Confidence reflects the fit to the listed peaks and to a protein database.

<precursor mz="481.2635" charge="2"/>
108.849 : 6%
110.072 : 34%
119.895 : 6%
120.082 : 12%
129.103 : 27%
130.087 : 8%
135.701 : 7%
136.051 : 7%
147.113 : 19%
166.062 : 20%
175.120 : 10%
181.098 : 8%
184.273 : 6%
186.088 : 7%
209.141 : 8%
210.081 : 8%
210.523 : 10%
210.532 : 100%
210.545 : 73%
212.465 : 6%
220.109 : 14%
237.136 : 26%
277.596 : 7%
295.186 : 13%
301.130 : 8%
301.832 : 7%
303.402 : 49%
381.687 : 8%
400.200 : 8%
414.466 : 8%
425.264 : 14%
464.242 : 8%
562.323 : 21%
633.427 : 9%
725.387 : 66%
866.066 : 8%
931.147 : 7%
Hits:
* VHYHHIR, fairly confident, 95%
PTMs: none | Calculated mass: 960.5042 Da | Mass error: +8.5 ppm | Backbone bonds with an ion: 4 of 6 | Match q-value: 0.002 | Measured neutral mass: 960.512 Da | Residues whose order the peaks leave open: V1-H2, H5-I6
Identified fragments: y5 at 725.39, Imm-H at 110.07, b2 at 237.14, y4 at 562.32, y3 at 425.26, y1 at 175.12, a2 at 209.14, b3 at 400.20

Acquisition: The sample derives from Drosophila melanogaster. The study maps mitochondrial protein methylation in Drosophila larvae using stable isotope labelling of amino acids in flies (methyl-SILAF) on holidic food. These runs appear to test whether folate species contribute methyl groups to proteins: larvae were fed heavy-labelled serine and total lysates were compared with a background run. The protease here was trypsin. Ions fragmented via HCD.